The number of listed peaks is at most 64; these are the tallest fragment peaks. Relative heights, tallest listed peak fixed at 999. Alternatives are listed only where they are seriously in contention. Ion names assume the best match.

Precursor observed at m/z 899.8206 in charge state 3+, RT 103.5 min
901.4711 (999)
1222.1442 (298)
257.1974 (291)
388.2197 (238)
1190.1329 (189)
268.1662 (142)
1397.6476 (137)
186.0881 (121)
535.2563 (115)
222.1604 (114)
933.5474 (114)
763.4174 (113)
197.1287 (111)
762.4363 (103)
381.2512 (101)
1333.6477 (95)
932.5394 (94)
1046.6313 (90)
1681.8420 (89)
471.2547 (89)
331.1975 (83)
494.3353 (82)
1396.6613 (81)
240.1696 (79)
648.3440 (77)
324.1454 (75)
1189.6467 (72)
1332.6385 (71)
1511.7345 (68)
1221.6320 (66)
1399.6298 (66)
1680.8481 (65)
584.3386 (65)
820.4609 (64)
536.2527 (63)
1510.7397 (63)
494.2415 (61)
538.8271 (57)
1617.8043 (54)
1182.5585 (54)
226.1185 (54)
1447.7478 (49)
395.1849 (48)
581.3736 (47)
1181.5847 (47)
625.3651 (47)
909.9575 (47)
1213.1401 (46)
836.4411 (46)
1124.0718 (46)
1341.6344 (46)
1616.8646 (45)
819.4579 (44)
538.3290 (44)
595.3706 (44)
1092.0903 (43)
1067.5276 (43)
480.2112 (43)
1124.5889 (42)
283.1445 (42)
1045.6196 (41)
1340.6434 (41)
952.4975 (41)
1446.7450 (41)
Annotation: 331.1975 y3 +PSK | 388.2197 y4 +G | 535.2563 y5 +M[Oxidation] | 648.3440 y6 +L | 1396.6613 y13 | 257.1974 b2 +KK | 538.3290 b10^2 | 471.2547 y5-CH4SO | 584.3386 y6-CH4SO | 240.1696 b2-NH3 | 538.8271 b10^2 13C
Call: KKPVALLMHGLLGSADDW[Trp->Kynurenin]LLM[Oxidation]GPSK
Confidence: very low, 35%
Observed mass: 2696.440 Da

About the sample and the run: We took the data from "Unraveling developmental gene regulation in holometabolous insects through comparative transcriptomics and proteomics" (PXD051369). The sample is from Bombyx mori. Sample conditions: material: whole animal; time: egg, freshly laid (white); stage: egg. The protease used was trypsin. Setup: Orbitrap Exploris 480, HCD.